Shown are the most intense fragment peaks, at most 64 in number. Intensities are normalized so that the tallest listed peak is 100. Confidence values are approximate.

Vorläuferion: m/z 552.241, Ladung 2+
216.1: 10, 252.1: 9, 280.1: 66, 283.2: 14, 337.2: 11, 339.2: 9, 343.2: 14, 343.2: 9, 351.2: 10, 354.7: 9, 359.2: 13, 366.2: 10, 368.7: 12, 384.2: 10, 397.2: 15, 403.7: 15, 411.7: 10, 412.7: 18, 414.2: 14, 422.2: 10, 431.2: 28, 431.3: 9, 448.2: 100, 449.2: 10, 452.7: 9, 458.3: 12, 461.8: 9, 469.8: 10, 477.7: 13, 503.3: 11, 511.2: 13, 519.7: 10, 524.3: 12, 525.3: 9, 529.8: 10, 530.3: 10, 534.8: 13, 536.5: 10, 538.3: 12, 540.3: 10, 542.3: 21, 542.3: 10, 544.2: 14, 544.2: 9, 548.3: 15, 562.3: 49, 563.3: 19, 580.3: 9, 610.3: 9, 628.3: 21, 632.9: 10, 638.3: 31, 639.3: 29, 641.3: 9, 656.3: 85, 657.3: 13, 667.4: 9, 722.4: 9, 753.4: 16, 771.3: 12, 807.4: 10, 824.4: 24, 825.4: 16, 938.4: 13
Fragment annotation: 280.1 [y2 +NM[Oxidation]]; 351.2 [y3 +A]; 448.2 [y4 +P]; 562.3 [y5 +N]; 343.2 [b3 +QDV]; 414.2 [b4 +A]; 542.3 [b5 +Q]; 656.3 [b6 +N]; 753.4 [b7 +P]; 824.4 [b8 +A]; 938.4 [b9 +N]; 431.2 [y4-17]; 397.2 [b4-17]; 524.3 [b5-18]; 638.3 [b6-18]; 807.4 [b8-17]; 216.1 [a2]; 449.2 [y4+i]; 563.3 [y5+i]; 657.3 [b6+i]; 825.4 [b8+i]
Assignment: QDVAQNPANM[Oxidation] (very strong, 99%)
Molecular formula: C43H70N14O18S | Cleavages seen: 7 of 9 | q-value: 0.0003 | Stretches of unproven order: Q1-V3

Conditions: organism=Homo sapiens. Recorded for this sample: material: neural retina; clinical group: healthy (no visual impairment). Proteins were subjected to digestion with chymotrypsin. Instrument of acquisition: timsTOF Pro 2. MS2 resolution: low (0.5 m/z tolerance).